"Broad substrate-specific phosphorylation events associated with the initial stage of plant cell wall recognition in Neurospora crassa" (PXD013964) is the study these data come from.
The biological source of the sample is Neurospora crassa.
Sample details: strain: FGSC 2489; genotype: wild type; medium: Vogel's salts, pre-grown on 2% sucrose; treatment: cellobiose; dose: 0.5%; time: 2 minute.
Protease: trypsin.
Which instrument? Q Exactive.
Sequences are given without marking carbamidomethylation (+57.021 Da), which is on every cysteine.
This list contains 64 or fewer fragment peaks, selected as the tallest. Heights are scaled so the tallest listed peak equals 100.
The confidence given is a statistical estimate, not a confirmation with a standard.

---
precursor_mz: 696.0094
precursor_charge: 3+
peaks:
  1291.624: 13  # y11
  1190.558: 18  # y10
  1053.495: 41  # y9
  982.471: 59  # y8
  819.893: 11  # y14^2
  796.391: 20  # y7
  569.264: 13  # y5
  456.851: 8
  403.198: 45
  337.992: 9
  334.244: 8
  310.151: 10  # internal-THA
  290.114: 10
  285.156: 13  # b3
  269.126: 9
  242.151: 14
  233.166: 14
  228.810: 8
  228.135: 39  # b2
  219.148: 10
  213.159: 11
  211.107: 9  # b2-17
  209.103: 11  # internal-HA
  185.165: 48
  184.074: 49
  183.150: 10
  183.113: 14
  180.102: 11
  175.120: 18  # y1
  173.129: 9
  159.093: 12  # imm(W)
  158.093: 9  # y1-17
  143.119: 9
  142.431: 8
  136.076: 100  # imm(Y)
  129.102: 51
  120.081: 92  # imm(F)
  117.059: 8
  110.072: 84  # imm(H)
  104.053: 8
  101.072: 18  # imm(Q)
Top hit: LNGYVFTTHAWVQSYGSR [secure]
Backbone bonds with an ion: 10 of 17 | Organism: Neurospora crassa | Observed mass: 2085.006 Da | Order not shown by the fragments: L1-N2, V5-T7, V12-Q13, S14-S17